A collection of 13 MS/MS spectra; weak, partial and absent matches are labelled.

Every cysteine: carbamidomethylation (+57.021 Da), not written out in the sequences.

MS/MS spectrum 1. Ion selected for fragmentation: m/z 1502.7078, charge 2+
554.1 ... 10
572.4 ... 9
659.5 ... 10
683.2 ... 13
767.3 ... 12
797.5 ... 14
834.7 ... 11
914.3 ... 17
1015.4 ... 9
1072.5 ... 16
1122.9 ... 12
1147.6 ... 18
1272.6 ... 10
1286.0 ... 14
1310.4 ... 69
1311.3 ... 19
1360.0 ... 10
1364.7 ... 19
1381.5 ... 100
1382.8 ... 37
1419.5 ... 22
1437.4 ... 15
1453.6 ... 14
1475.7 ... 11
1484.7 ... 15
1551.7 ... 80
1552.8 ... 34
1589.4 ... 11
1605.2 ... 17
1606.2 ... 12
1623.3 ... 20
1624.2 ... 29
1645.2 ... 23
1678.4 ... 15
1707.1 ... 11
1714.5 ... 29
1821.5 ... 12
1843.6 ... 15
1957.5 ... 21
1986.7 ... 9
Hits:
#1 ENIDIEAFDNEYGIAYNSLSSEILER 90%
Protein match: DENN domain-containing protein 4C (DENND4C, Q5VZ89)
Species: Homo sapiens
Precursor neutral mass: 3003.401 Da
Fragment assignments:
| m/z | ion |
|---|---|
| 659.5 | y5 |
| 1147.6 | y10 |
| 1310.4 | y11 |
| 1381.5 | y12 |
| 1551.7 | y14 |
| 1714.5 | y15 |
| 1843.6 | y16 |
| 1957.5 | y17 |
| 1453.6 | b12 |
| 1623.3 | b14 |
| 1015.4 | y9-H2O |
| 914.3 | b8-H2O |
| 767.3 | b7-H2O or y14-H2O++ |
| 1311.3 | y11 13C |
| 1552.8 | y14 13C |

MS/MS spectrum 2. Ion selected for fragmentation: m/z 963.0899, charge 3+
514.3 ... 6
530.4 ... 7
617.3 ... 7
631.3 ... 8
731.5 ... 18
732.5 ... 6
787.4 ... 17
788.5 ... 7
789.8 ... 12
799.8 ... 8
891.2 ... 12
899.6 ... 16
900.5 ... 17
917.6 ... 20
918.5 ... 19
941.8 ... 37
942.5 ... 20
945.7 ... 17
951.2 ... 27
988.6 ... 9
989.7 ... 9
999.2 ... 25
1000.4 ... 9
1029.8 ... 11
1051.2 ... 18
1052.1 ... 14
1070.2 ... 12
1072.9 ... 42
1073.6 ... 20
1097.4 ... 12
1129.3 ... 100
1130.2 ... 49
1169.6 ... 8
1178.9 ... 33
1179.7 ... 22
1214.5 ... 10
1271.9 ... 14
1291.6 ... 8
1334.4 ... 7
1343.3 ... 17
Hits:
#1 TDEDAVLM[Oxidation]DGM[Oxidation]TESDTASVNENGLGKR 90%
Protein match: Isoform 2 of RNA-binding protein FXR1 (FXR1, P51114-2)
Species: Homo sapiens
Precursor neutral mass: 2886.248 Da
Fragment assignments:
| m/z | ion |
|---|---|
| 530.4 | y5 |
| 941.8 | y18++ |
| 999.2 | y19++ |
| 1072.9 | y20++ |
| 1129.3 | y21++ |
| 1178.9 | y22++ |
| 1214.5 | y23++ |
| 1271.9 | y24++ |
| 631.3 | b6 |
| 951.2 | b18++ |
| 1169.6 | y22-H2O++ |
| 514.3 | b5-H2O |
| 942.5 | b18-H2O++ |
| 891.2 | b8 or y25+++ |

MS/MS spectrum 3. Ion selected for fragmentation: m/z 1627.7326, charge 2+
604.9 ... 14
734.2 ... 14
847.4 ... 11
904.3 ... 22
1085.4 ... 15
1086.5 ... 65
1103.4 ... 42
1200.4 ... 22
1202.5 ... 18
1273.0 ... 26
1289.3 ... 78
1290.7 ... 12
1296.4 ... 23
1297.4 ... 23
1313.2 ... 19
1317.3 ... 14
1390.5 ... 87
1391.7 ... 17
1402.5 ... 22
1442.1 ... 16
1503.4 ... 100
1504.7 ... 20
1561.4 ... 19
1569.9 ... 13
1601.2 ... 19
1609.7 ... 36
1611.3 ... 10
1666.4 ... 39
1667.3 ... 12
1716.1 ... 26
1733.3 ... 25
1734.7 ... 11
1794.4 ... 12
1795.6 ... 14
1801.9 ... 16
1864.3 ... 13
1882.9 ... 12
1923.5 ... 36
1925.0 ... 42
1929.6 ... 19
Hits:
#1 ESSNNEQDNSLLEQYLTSVQQLEDADER 90%
Protein match: Centrosomal protein of 97 kDa (CEP97, Q8IW35)
Species: Homo sapiens
Precursor neutral mass: 3253.451 Da
Fragment assignments:
| m/z | ion |
|---|---|
| 604.9 | y5 |
| 734.2 | y6 |
| 847.4 | y7 |
| 1103.4 | y9 |
| 1202.5 | y10 |
| 1289.3 | y11 |
| 1390.5 | y12 |
| 1503.4 | y13 |
| 1666.4 | y14 |
| 1794.4 | y15 |
| 1923.5 | y16 |
| 904.3 | b8 |
| 1085.4 | y9-H2O |
| 1200.4 | b11-H2O |
| 1313.2 | b12-H2O |
| 1733.3 | b15-H2O |
| 1667.3 | y14 13C |
| 1795.6 | y15 13C |

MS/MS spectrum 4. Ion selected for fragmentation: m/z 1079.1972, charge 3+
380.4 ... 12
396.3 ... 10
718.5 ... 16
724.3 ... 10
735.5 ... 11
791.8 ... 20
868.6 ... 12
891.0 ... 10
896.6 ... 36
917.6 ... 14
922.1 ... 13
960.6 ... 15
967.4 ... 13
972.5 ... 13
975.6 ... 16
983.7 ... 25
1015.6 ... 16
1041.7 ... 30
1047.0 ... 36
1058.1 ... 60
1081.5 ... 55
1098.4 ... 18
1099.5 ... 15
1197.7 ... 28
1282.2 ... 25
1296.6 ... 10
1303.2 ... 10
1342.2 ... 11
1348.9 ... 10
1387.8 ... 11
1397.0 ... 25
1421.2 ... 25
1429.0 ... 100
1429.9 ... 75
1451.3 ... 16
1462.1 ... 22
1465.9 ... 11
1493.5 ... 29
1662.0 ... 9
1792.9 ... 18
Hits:
#1 LHEPYASSQCIASPNFGTVSGLKPASM[Oxidation]LEK 60%
#2 other 40%
Precursor neutral mass: 3234.570 Da
Fragment assignments:
| m/z | ion |
|---|---|
| 396.3 | y7++ |
| 896.6 | y17++ |
| 975.6 | y19++ |
| 1429.0 | y27++ |
| 1493.5 | y28++ |
| 1041.7 | y29+++ |
| 380.4 | b3 |
| 1015.6 | y9-NH3 |

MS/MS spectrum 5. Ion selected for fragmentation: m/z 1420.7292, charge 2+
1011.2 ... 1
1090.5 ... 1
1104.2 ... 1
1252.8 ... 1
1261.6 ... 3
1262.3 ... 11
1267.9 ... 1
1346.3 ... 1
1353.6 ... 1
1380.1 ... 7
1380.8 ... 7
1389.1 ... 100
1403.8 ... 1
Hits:
#1 [Acetyl]-M[Oxidation]EPAFGEVNQLGGVFVNGRPLPNAIR 60%
#2 other 40%
Precursor neutral mass: 2839.444 Da
Fragment assignments:
| m/z | ion |
|---|---|
| 1261.6 | y24++ |

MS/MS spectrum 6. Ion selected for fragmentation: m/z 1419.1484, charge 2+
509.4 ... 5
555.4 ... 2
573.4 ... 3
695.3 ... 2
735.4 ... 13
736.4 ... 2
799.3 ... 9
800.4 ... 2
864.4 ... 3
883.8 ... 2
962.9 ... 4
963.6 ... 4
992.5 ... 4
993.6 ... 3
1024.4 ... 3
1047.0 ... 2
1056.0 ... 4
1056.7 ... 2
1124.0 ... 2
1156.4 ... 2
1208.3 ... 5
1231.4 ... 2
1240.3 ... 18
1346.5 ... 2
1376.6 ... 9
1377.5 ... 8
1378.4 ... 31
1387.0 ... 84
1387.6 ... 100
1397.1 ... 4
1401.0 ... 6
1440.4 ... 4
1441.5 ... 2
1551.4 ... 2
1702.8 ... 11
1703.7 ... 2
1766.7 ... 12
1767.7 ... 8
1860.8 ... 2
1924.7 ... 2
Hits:
#1 [Acetyl]-SASAPAAEGEGTPTQPASEKEPEM[Oxidation]PGPR 90%
Protein match: Protein DEK (DEK, P35659)
Species: Homo sapiens
Precursor neutral mass: 2836.282 Da
Fragment assignments:
| m/z | ion |
|---|---|
| 573.4 | y5 |
| 799.3 | y7 |
| 1440.4 | y13 |
| 1766.7 | y16 |
| 883.8 | y16++ |
| 1924.7 | y18 |
| 962.9 | y18++ |
| 1056.0 | y20++ |
| 1240.3 | y24++ |
| 555.4 | y5-H2O |
| 509.4 | b6-H2O |
| 800.4 | y7 13C |
| 1441.5 | y13 13C |
| 1767.7 | y16 13C |

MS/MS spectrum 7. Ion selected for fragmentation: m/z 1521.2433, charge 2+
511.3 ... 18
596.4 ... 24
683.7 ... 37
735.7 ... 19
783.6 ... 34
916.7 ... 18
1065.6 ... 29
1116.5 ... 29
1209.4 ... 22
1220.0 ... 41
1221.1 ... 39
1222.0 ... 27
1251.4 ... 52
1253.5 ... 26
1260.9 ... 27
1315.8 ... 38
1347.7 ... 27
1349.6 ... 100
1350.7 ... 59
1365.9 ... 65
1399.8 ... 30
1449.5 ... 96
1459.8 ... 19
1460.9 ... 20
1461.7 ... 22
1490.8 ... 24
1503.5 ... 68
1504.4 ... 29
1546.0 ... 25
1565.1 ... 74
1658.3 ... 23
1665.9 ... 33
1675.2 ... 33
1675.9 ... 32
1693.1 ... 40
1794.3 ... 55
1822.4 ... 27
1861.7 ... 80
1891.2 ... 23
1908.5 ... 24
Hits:
#1 QQSLILSYAEDETDVEGTVNGVTLTSSGK 60%
#2 other 40%
Precursor neutral mass: 3040.472 Da
Fragment assignments:
| m/z | ion |
|---|---|
| 1794.3 | y18 |
| 683.7 | b6 |
| 1693.1 | b15 |
| 1546.0 | y16-H2O |
| 1891.2 | y19-H2O |
| 916.7 | b8-NH3 |
| 1460.9 | b13-H2O |
| 1461.7 | b13-NH3 |

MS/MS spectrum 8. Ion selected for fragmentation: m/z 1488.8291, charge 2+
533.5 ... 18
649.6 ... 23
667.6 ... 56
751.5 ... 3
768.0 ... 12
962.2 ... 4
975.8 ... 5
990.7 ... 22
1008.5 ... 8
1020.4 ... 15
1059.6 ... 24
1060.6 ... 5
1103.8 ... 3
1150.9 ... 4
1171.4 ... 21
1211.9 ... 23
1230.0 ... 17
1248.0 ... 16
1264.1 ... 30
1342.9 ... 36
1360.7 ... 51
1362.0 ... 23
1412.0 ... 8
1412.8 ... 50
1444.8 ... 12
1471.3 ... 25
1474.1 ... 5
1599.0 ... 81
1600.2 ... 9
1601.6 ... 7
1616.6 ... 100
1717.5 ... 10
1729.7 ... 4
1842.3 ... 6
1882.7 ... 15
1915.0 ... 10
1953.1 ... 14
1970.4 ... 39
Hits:
#1 GPPPSGIATLVSGIAGGAIPGQAPGSVPGPGLVK 90%
Protein match: Isoform 3 of Dynactin subunit 1 (DCTN1, Q14203-3)
Species: Homo sapiens
Precursor neutral mass: 2975.644 Da
Fragment assignments:
| m/z | ion |
|---|---|
| 667.6 | y7 |
| 1264.1 | y14 |
| 1360.7 | y15 |
| 1474.1 | y16 |
| 1150.9 | y26++ |
| 1412.0 | y32++ |
| 990.7 | b11 |
| 1248.0 | b14 |
| 1970.4 | b23 |
| 1342.9 | y15-H2O |
| 1059.6 | b12-H2O |
| 1230.0 | b14-H2O |
| 1599.0 | b19-H2O |
| 1953.1 | b23-NH3 |
| 649.6 | a8 or y7-H2O |
| 1060.6 | b12-H2O 13C |

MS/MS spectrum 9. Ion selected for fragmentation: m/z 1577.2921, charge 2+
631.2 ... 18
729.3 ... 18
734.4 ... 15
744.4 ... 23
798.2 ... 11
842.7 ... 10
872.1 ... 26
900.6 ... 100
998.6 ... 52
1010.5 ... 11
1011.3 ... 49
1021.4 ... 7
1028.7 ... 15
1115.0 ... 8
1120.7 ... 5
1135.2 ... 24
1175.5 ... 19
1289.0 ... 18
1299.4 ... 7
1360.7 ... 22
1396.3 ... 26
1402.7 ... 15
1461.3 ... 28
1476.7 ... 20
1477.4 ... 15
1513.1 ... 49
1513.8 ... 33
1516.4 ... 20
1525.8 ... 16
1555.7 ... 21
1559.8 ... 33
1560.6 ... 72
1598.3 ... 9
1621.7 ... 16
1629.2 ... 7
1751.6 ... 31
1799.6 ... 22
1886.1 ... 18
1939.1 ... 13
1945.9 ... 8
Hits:
#1 SNPEATNQPVTEQEILNIFQGVIGGDNIR 90%
Protein match: Integrator complex subunit 2 (INTS2, Q9H0H0)
Species: Homo sapiens
Precursor neutral mass: 3152.570 Da
Fragment assignments:
| m/z | ion |
|---|---|
| 631.2 | y6 |
| 744.4 | y7 |
| 900.6 | y9 |
| 1028.7 | y10 |
| 1175.5 | y11 |
| 1402.7 | y13 |
| 1629.2 | y15 |
| 1886.1 | y17 |
| 1476.7 | y27++ |
| 1525.8 | b14 |
| 1751.6 | b16 |
| 1021.4 | b10-NH3 |
| 1621.7 | b15-NH3 |
| 1010.5 | a10 or y10-H2O |

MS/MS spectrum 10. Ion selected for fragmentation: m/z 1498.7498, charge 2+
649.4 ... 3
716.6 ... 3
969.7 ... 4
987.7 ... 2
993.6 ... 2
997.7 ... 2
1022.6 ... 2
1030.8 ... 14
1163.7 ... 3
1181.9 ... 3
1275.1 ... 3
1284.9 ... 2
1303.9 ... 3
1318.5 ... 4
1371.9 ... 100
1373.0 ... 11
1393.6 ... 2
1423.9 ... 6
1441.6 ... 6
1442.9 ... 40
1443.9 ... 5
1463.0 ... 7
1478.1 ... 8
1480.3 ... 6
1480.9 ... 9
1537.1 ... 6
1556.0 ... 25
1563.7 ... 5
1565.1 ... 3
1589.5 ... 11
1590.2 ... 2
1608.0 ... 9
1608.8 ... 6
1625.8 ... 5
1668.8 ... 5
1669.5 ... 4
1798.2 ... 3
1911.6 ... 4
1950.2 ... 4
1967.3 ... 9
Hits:
#1 GGAGTGGTGSPQASLEILAPEDSQVLQQATR 90%
Protein match: Angiomotin-like protein 2 (AMOTL2, Q9Y2J4)
Species: Homo sapiens
Precursor neutral mass: 2995.485 Da
Fragment assignments:
| m/z | ion |
|---|---|
| 716.6 | y6 |
| 1030.8 | y9 |
| 1371.9 | y12 |
| 1442.9 | y13 |
| 1556.0 | y14 |
| 1798.2 | y16 |
| 1625.8 | b19 |
| 1967.3 | b22 |
| 1318.5 | y26-H2O++ |
| 1423.9 | b17-H2O |
| 1537.1 | b18-H2O |
| 1608.0 | b19-H2O |
| 1950.2 | b22-NH3 |
| 1373.0 | y12 13C |
| 1443.9 | y13 13C |

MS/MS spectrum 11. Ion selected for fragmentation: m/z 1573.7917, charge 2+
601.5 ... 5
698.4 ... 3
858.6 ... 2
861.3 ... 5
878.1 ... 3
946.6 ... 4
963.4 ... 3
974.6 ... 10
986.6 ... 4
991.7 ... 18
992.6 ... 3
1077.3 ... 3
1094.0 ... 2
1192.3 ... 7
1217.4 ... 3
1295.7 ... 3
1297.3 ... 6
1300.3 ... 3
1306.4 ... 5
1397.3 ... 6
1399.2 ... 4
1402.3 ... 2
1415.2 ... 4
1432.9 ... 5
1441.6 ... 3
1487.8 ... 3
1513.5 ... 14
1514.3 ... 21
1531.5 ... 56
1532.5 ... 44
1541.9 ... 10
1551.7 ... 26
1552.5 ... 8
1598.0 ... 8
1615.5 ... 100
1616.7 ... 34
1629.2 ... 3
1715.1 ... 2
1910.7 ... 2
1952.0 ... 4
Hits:
#1 YFENPQVIPENTVPPPEM[Oxidation]VGM[Oxidation]ITTIAVK 90%
Protein match: Transformation/transcription domain-associated protein (TRRAP, Q9Y4A5)
Species: Homo sapiens
Precursor neutral mass: 3145.569 Da
Fragment assignments:
| m/z | ion |
|---|---|
| 1615.5 | y15 |
| 1715.1 | y16 |
| 1297.3 | y24++ |
| 991.7 | b8 |
| 1432.9 | b12 |
| 1531.5 | b13 |
| 1952.0 | b17 |
| 1598.0 | y15-H2O |
| 861.3 | b7-NH3 |
| 974.6 | b8-NH3 |
| 1513.5 | b13-H2O |
| 963.4 | a8 |
| 992.6 | b8 13C |
| 1532.5 | b13 13C |

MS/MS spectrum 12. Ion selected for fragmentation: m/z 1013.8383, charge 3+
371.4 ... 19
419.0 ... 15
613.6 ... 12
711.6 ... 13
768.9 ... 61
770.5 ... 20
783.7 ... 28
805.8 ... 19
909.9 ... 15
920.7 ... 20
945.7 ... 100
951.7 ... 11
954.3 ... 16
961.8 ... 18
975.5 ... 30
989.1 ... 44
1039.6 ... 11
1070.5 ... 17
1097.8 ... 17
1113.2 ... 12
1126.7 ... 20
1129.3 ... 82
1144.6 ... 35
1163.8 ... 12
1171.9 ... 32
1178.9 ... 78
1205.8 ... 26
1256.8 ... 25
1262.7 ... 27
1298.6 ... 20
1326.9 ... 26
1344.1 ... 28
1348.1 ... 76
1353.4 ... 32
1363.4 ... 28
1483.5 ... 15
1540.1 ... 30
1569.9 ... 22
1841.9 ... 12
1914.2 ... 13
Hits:
#1 SAQQVVAVVM[Oxidation]DM[Oxidation]FTDVDLLSEVLEAAAR 90%
Protein match: Protein FAM83H (FAM83H, Q6ZRV2)
Species: Homo sapiens
Precursor neutral mass: 3038.493 Da
Fragment assignments:
| m/z | ion |
|---|---|
| 945.7 | y9 |
| 1171.9 | y11 |
| 1129.3 | y20++ |
| 1178.9 | y21++ |
| 613.6 | b6 |
| 783.7 | b8 |
| 1144.6 | b11 |
| 1540.1 | b14 |
| 770.5 | b14++ |
| 1326.9 | b24++ |
| 371.4 | y4-NH3 |
| 711.6 | y7-H2O |
| 1126.7 | b11-H2O |
| 1353.4 | b25-H2O++ |

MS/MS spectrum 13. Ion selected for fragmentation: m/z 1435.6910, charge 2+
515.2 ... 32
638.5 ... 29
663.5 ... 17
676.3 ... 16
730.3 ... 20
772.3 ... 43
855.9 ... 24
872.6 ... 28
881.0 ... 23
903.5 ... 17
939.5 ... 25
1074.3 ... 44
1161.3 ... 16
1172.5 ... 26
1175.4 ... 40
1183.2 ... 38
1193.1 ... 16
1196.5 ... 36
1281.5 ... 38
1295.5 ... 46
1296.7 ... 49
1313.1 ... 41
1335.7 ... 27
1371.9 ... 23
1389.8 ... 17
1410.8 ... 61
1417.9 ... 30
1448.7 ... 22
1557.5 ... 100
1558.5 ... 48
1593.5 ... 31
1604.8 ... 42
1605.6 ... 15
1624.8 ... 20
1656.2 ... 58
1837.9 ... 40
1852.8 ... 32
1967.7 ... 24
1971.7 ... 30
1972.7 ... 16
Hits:
#1 TTGINLVEADTVVFYDNDLNPVM[Oxidation]DAK 90%
Protein match: E1A-binding protein p400 (EP400, Q96L91)
Species: Homo sapiens
Precursor neutral mass: 2869.367 Da
Fragment assignments:
| m/z | ion |
|---|---|
| 676.3 | y6 |
| 903.5 | y8 |
| 1410.8 | y12 |
| 1557.5 | y13 |
| 1971.7 | y17 |
| 1193.1 | y21++ |
| 1852.8 | b17 |
| 1967.7 | b18 |
| 772.3 | y7-H2O |
| 1196.5 | b12-H2O |
| 1558.5 | y13 13C |
| 1972.7 | y17 13C |

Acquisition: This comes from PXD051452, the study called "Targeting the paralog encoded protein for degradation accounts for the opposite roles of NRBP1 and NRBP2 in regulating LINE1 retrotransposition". Sample organism: Homo sapiens. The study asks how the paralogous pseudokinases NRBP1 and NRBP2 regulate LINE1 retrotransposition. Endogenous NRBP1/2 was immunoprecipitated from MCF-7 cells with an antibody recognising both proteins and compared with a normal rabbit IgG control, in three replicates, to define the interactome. Protease for the digest: trypsin. Fragment masses are of low resolution, good to about 0.5 m/z.